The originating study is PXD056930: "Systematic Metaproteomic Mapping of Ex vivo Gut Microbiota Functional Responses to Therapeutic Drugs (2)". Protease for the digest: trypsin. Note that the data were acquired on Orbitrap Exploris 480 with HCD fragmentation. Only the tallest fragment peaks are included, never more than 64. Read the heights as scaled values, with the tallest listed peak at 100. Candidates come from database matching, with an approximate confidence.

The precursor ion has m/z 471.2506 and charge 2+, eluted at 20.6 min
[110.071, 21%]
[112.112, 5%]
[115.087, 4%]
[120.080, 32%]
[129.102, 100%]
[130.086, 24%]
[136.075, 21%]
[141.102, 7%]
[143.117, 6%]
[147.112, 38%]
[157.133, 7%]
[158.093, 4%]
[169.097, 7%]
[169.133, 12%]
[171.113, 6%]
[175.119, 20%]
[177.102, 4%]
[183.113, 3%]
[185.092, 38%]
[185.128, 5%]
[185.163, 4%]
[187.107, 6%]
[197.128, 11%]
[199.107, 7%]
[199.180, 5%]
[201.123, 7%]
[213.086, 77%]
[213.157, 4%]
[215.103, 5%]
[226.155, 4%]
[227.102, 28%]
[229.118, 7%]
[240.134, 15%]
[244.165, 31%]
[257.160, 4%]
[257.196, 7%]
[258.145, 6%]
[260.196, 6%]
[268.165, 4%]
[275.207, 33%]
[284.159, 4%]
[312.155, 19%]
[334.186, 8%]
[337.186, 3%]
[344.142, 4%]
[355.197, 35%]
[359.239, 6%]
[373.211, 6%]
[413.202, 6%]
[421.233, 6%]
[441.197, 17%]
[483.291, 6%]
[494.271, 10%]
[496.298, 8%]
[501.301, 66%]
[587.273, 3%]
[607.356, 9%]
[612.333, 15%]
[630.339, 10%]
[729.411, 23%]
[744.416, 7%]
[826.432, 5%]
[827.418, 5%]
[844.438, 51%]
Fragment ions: 147.112 -> y1 +K | 275.207 -> y2 +K | 501.301 -> y4 +PE | 630.339 -> y5 +E | 729.411 -> y6 +V | 844.438 -> y7 +D | 213.086 -> b2 +PD | 312.155 -> b3 +V | 441.197 -> b4 +E | 129.102 -> y1-H2O | 130.086 -> y1-NH3 | 257.196 -> y2-H2O | 483.291 -> y4-H2O | 612.333 -> y5-H2O | 826.432 -> y7-H2O | 827.418 -> y7-NH3 | 185.092 -> a2 | 284.159 -> a3 | 413.202 -> a4 | 187.107 -> DV-CO internal | 199.107 -> EP-CO internal | 201.123 -> VE-CO internal | 215.103 -> DV internal | 227.102 -> EP internal | 229.118 -> VE internal | 240.134 -> EK-H2O internal | 258.145 -> EK internal | 337.186 -> PEK-H2O internal | 344.142 -> DVE internal | 355.197 -> PEK internal
Proposed sequence: PDVEPEKK 0.99
PTMs: none; Calculated monoisotopic mass: 940.4866 Da; Share of listed intensity explained: 69%; Backbone bonds with an ion: 6 of 7; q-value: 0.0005; Observed mass: 940.487 Da; Residues the ladder does not order: P5-E6